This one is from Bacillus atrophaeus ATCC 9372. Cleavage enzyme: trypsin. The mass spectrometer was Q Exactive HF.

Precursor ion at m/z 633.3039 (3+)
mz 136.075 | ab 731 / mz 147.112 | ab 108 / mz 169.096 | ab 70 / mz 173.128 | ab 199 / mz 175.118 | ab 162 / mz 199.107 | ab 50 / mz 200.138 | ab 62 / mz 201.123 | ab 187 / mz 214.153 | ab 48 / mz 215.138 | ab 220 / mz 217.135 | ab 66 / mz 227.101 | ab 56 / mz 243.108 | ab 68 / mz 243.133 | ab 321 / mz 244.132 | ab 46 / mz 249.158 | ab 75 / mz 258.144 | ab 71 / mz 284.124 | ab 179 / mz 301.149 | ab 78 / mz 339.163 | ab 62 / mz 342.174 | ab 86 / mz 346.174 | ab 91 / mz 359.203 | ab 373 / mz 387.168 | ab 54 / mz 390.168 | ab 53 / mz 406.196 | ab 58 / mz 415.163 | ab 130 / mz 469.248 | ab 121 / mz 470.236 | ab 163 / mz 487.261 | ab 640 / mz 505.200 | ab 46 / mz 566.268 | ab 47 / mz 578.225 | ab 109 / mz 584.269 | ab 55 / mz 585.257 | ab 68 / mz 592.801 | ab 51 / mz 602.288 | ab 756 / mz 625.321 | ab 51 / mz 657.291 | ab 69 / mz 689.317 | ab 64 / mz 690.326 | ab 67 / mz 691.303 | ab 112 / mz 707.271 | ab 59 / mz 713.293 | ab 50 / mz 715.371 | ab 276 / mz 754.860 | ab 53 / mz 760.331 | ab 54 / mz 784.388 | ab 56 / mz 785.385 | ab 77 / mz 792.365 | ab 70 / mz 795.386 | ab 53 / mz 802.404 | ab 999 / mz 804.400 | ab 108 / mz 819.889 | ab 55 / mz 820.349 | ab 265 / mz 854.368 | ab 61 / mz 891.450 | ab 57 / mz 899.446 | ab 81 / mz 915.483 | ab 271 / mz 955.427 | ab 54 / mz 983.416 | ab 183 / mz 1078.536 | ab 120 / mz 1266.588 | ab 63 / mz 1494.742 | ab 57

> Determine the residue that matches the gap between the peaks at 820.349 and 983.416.
Taking the difference yields 163.067, in agreement with tyrosine (Y), residue mass 163.063.

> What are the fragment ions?
136.075 immonium Y; 173.128 internal LS-CO; 175.118 y1+; 199.107 internal PE-CO; 201.123 internal LS; 215.138 a2+; 227.101 internal PE; 243.133 b2+; 244.132 y4++; 284.124 internal PEG; 342.174 y3-NH3+; 359.203 y3+; 390.168 internal EYP; 406.196 b3+; 415.163 internal PEGM; 469.248 y4-H2O+; 470.236 y4-NH3+; 487.261 y4+; 578.225 internal PEGMY; 585.257 y5-NH3+; 602.288 y5+; 689.317 b6+; 715.371 y6+; 784.388 y7-H2O+; 802.404 y7+; 820.349 b7+; 915.483 y8+; 955.427 a8+; 983.416 b8+

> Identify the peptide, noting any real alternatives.
IEYPEGMYLSIDQPSR, 99%